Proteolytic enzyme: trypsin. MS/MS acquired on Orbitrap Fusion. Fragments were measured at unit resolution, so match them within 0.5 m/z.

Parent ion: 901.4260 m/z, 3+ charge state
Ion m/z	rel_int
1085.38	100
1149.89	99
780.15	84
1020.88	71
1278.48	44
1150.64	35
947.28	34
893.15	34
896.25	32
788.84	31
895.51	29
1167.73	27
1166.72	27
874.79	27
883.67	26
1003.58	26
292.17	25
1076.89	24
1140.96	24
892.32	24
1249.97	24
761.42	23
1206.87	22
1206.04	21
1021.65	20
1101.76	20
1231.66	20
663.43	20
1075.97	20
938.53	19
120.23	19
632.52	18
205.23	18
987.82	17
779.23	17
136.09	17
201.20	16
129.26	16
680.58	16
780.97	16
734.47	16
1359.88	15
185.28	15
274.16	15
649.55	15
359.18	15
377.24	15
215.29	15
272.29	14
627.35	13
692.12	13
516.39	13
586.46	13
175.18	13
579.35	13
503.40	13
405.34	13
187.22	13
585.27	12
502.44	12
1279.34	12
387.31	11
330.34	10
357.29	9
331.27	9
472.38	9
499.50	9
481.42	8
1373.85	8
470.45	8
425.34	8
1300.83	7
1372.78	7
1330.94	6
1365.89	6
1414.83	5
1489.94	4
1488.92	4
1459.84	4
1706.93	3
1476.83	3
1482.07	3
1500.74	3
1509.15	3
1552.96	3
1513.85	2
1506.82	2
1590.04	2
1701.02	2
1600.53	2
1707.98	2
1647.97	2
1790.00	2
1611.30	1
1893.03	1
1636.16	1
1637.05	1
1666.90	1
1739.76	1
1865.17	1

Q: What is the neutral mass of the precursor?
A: In daltons, 2701.256, from (m/z − 1.00728) × 3.

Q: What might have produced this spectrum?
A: FGSLEEFQEEFKDINQEEQISR
ID confidence: 99%
Lower-ranked matches: none found

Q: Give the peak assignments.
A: 1085.38 -> y17²⁺; 1149.89 -> y18²⁺; 1020.88 -> y16²⁺; 1278.48 -> y21²⁺; 947.28 -> y15²⁺; 895.51 -> precursor-H2O³⁺; 1003.58 -> y8; 292.17 -> b3; 1249.97 -> y20²⁺; 761.42 -> y6; 1206.04 -> y19²⁺; 1231.66 -> y10; 663.43 -> b6 or b11-H2O²⁺; 938.53 -> b8; 632.52 -> y5; 205.23 -> b2; 680.58 -> y11²⁺; 1359.88 -> y11; 274.16 -> b3-H2O; 377.24 -> a4; 516.39 -> b5-H2O; 175.18 -> y1; 503.40 -> y4; 405.34 -> b4; 187.22 -> b2-H2O; 502.44 -> y8²⁺; 387.31 -> b4-H2O; 357.29 -> y3-H2O; 1488.92 -> y12-H2O; 1506.82 -> y12; 1893.03 -> y15

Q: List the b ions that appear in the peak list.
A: b2, b3, b4 and b8.

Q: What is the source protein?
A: CHD3-type chromatin-remodeling factor PICKLE (PKL, Q9S775), residues 473 to 494 (other genes whose proteins hold it: 4).